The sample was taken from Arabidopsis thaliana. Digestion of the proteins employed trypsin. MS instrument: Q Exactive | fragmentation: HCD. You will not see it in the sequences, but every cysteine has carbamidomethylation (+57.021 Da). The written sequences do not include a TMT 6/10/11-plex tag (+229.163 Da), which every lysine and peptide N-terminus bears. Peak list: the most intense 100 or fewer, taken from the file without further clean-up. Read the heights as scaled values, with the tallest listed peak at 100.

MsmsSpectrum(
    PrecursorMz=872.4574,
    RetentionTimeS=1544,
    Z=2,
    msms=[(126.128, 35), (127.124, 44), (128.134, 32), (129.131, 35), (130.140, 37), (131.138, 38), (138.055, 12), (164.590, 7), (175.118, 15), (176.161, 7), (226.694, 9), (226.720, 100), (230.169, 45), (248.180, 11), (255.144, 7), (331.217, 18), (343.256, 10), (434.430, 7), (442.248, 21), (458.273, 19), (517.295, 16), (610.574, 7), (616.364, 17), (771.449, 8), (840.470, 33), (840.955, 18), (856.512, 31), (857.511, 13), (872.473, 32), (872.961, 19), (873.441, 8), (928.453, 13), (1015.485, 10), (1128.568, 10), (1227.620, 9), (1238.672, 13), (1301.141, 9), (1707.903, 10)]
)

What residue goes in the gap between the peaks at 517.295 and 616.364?
The observed gap, 99.069, agrees with the residue mass of valine (V), 99.068.

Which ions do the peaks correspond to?
175.118 y1 +R; 458.273 y4 +VSP; 928.453 y9; 1015.485 y10 +S; 1128.568 y11 +I; 1227.620 y12 +V; 331.217 b1 +T; 517.295 b2 +W; 616.364 b3 +V; 255.144 y2-NH3; 872.473 precursor^2+; 230.169 whole tag; 126.128 tag reporter; 127.124 tag reporter; 128.134 tag reporter; 129.131 tag reporter; 130.140 tag reporter; 131.138 tag reporter; 872.961 precursor^2+ isotope

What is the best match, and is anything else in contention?
TWVISPGSNDVSPR
How sure: 99%